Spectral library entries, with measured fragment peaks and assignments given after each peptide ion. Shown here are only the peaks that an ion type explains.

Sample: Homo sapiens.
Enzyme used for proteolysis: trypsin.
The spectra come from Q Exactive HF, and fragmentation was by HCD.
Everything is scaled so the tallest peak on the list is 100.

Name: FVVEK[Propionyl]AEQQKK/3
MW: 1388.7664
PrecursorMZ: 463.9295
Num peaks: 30
102.056 3 imm(E)
120.081 100 imm(F)
129.103 20 y1-H2O
130.087 4 y1-NH3
147.113 7 y1
171.149 6 int(VV-CO)
173.093 6 int(AE-CO)
199.145 4 int(VV)
201.088 5 int(AE)
201.124 17 int(VE-CO)
219.150 56 a2
229.119 7 int(VE)
247.145 12 b2
275.208 5 y2
296.161 5 int(EK[Propionyl]-H2O)
314.171 3 int(EK[Propionyl])
367.200 3 int(EK[Propionyl]A-H2O)
385.209 2 int(EK[Propionyl]A)
413.241 7 int(VEK[Propionyl])
458.268 18 y7++
513.784 20 y8-H2O++
522.788 18 y8++
531.327 4 y4
572.323 37 y9++
621.863 8 y10++
660.366 11 y5
714.382 2 y6-NH3
731.406 22 y6
915.527 15 y7
1044.574 7 y8
Est. probability: 0.90

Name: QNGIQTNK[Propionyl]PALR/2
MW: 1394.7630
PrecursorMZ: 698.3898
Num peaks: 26
101.072 19 a1
175.119 49 y1
225.099 13 b2-H2O
226.082 21 b2-NH3
243.109 19 b2
282.120 10 b3-H2O
282.182 6 int(K[Propionyl]P)
283.103 20 b3-NH3
288.204 8 y2
300.130 24 b3
395.205 10 b4-H2O
396.189 15 b4-NH3
413.216 9 b4
439.270 8 y4-NH3
456.293 81 y4
483.283 13 y8-H2O++
640.415 22 y5
689.384 81 precursor-H2O++
754.458 37 y6
855.505 75 y7
923.459 8 b8-NH3
965.563 12 y8-H2O
966.542 24 y8-NH3
983.564 100 y8
1096.648 12 y9
1153.670 45 y10
Est. probability: 0.90

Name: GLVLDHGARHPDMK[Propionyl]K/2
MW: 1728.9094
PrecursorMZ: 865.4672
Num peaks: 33
143.118 11 a2
147.114 8 y1
171.113 16 b2
213.160 8 int(LV)
270.182 37 b3
316.170 8 int(MK[Propionyl])
331.234 28 y2
462.275 39 y3
528.252 9 int(PDMK[Propionyl])
577.303 8 y4
607.360 9 a6
607.818 12 y10-H2O++
616.821 100 y10++
634.826 21 b12++
635.346 24 b6
674.353 60 y5
700.353 12 b13++
730.876 22 y12++
780.409 14 y13++
792.411 56 b14++
811.416 11 y6
856.460 54 precursor-H2O++
856.958 84 precursor-NH3++
919.515 24 b9
967.509 14 y7
1028.581 9 a10
1038.559 10 y8
1056.572 41 b10
1095.576 39 y9
1232.642 31 y10
1268.653 40 b12
1347.659 27 y11
1460.741 12 y12
Est. probability: 0.90